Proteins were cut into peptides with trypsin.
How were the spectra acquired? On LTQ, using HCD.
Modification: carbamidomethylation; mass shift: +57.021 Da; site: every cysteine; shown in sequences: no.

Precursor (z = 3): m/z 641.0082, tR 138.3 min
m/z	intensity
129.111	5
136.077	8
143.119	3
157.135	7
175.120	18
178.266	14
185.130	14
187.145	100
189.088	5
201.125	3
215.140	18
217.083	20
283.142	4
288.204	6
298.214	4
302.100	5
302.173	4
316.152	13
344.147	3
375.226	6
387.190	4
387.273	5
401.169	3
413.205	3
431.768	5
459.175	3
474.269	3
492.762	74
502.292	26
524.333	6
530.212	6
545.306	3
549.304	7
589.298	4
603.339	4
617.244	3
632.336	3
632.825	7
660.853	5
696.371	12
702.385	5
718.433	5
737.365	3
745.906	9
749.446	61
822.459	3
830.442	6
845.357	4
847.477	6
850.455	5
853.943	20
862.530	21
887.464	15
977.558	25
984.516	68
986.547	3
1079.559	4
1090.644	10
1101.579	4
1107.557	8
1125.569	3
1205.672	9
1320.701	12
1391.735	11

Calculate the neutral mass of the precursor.
From (m/z − 1.00728) × 3 we get 1920.003 Da.

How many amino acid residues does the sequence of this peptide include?
Residues: 17.

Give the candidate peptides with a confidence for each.
- TISEVADDLDLPQHVLR 99%

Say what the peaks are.
175.120,y1+
187.145,a2+
189.088,internal SE-CO
201.125,internal IS
215.140,b2+
217.083,internal SE
288.204,y2+
302.100,internal ADD
302.173,b3+
316.152,internal SEV
344.147,internal DDL
375.226,y6++
387.190,internal SEVA
387.273,y3+
401.169,internal VADD
413.205,b4-H2O+
431.768,y7++
459.175,internal DDLD
524.333,y4+
603.339,y10++
660.853,y11++
696.371,y12++
745.906,y13++
749.446,y6+
853.943,y15++
862.530,y7+
977.558,y8+
1090.644,y9+
1205.672,y10+
1320.701,y11+
1391.735,y12+
Likely also present: ALIPGGALDDLAR (2+, m/z 641.36): b2+ 185.130, b3+ 298.214, y4+ 474.269, y5+ 589.298, y6+ 702.385, y8+ 830.442, y9+ 887.464, y10+ 984.516